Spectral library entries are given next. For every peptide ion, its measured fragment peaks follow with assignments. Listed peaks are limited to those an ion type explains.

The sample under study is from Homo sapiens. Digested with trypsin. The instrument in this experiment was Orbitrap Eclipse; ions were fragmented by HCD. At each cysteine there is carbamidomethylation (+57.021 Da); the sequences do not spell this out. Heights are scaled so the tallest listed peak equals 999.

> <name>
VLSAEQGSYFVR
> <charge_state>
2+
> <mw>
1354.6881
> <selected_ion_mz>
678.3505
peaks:
1143.519 | 999 <y(10)>
1125.526 | 54 <y(10)-18>
985.462 | 463 <y(8)>
856.414 | 396 <y(7)>
839.397 | 121 <y(7)-17>
728.362 | 477 <y(6)>
671.342 | 65 <y(5)>
669.830 | 120 <prec-17^2>
300.189 | 66 <b(3)>
288.118 | 77 <int SAE>
213.157 | 370 <b(2)>
185.162 | 641 <a(2)>
175.116 | 283 <y(1)>
136.074 | 240 <imm(Y)>
120.079 | 87 <imm(F)>
//
Conf.: almost certain

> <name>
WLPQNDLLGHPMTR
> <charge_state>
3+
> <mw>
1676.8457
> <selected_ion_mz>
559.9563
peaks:
1153.578 | 225 <y(10)>
1039.544 | 69 <y(9)>
924.500 | 132 <y(8)>
811.419 | 214 <y(7)>
698.338 | 332 <y(6)>
689.849 | 999 <y(12)^2>
681.341 | 118 <y(12)-17^2>
641.315 | 154 <y(5)>
632.804 | 110 <y(11)-17^2>
632.321 | 87 <y(11)-18^2>
623.300 | 79 <y(5)-18>
568.271 | 105 <int PQNDL>
554.274 | 67 <prec-17^3>
504.260 | 619 <y(4)>
487.227 | 81 <y(4)-17>
460.236 | 745 <y(12)^3>
340.161 | 58 <int PQN>
300.170 | 139 <b(2)>
272.175 | 858 <a(2)>
175.118 | 222 <y(1)>
159.092 | 104 <imm(W)>
158.092 | 86 <y(1)-17>
//
Conf.: almost certain